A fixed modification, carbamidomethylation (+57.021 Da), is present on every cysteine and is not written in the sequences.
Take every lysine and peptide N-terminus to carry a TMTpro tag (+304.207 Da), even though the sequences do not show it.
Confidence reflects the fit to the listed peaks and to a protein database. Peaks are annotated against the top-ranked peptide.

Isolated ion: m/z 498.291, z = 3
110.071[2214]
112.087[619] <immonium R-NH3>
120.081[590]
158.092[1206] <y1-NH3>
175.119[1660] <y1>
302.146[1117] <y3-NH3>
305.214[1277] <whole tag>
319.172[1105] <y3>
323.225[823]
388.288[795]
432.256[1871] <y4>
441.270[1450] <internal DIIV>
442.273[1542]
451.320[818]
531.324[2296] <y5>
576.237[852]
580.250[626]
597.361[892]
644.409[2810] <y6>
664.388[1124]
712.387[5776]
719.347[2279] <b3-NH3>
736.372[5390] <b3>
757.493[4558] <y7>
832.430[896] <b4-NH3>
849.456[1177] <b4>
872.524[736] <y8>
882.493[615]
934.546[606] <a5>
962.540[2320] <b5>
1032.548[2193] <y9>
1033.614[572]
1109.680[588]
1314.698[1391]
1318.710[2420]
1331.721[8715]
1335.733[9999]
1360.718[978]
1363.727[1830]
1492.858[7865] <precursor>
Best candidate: RCDIIVISGR (99%)
Mods: only the fixed ones; Monoisotopic mass: 1491.8516 Da; Explained intensity: 50%; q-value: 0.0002; Source protein: Vigilin (Hdlbp, Q9Z1A6); Position in protein: 947-956; Protein's organism: Rattus norvegicus; Observed mass: 1491.851 Da

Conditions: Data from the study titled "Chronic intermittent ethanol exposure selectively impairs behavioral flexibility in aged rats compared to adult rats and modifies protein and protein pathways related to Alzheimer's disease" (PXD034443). This sample is of Rattus norvegicus origin. The sample: material: hippocampus; time: aged (70 weeks old at start); tmt mix: ethanol gavage and water gavage rats; fraction: 17. Protease: trypsin. Instrument used: Q Exactive HF.